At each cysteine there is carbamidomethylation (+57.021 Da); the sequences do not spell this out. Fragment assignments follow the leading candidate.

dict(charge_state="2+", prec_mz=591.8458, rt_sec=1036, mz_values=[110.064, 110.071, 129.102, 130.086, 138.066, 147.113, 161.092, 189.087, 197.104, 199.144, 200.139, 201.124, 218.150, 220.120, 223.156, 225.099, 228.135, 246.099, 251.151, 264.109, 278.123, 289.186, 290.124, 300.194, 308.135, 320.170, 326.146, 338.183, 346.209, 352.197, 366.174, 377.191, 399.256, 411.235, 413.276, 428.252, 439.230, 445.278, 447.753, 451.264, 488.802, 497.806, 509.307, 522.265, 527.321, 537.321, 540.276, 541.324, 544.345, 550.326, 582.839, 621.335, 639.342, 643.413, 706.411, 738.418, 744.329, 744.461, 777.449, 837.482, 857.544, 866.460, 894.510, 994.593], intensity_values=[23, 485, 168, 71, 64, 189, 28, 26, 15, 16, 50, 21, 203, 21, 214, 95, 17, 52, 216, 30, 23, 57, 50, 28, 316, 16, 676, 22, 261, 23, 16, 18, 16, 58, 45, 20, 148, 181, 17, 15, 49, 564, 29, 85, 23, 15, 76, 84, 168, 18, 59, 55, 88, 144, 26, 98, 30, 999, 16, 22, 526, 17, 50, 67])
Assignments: 147.113 = y1 +K, 218.150 = y2 +A, 289.186 = y3 +A, 346.209 = y4 +G, 445.278 = y5 +V, 544.345 = y6 +V, 643.413 = y7 +V, 744.461 = y8 +T, 857.544 = y9 +I, 497.806 = y10^2+ +H, 541.324 = y11^2+ +S, 189.087 = b2 +TS, 326.146 = b3 +H, 439.230 = b4 +I, 540.276 = b5 +T, 639.342 = b6 +V, 738.418 = b7 +V, 837.482 = b8 +V, 894.510 = b9 +G, 447.753 = b9^2+, 129.102 = y1-18, 130.086 = y1-17, 200.139 = y2-18, 201.124 = y2-17, 428.252 = y5-17, 527.321 = y6-17, 488.802 = y10-18^2+, 308.135 = b3-18, 522.265 = b5-18, 621.335 = b6-18, 161.092 = a2, 411.235 = a4, 582.839 = p-18^2+, 197.104 = int(SH-28), 199.144 = int(VV), 223.156 = int(HI-28), 225.099 = int(SH), 228.135 = int(VGA), 251.151 = int(HI), 300.194 = int(TVV), 320.170 = int(SHI-18), 338.183 = int(SHI), 352.197 = int(HIT), 413.276 = int(ITVV), 451.264 = int(HITV), 110.071 = H immonium
Proposed peptide: TSHITVVVGAAK
Certainty: firm
Not ruled out: none
Modified residues: none
Elemental formula: C52H91N15O16
Matched intensity: 93%
Precursor neutral mass: 1181.677 Da
Order taken from the database: none

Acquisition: Protein digestion was performed with trypsin. Fragmentation was carried out by HCD, with Q Exactive as the instrument.